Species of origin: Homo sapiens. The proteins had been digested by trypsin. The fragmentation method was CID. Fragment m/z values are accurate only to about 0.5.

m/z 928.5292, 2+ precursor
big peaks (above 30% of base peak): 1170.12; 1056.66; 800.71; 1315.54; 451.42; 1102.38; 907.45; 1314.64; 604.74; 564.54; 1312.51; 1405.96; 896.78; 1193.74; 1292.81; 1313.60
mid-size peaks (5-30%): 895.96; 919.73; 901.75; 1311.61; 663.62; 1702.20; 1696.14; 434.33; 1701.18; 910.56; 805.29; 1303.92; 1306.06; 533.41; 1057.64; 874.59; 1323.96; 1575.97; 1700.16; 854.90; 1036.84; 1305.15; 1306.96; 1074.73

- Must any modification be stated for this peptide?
  Reportable modification: yes; a TMTpro tag on the N-terminus and a TMTpro tag on K11.

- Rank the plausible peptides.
  [TMTpro]-EVSSSFDHVIK[TMTpro]
Match probability: 99%
Alternatives: none

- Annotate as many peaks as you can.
  y(1) at 451.42 | y(2) at 564.54 | y(3) at 663.62 | y(4) at 800.71 | y(9) at 1323.96 | b(1) at 434.33 | b(2) at 533.41 | b(7) at 1056.66 | b(8) at 1193.74 | b(9) at 1292.81 | b(10) at 1405.96 | precursor-H2O++ at 919.73 | b(7) iso1 at 1057.64

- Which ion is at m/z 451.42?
  The ion observed at m/z 451.42 is y(1). It represents the last residue (K), charge 1+.

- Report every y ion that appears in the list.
  y1, y2, y3, y4 and y9.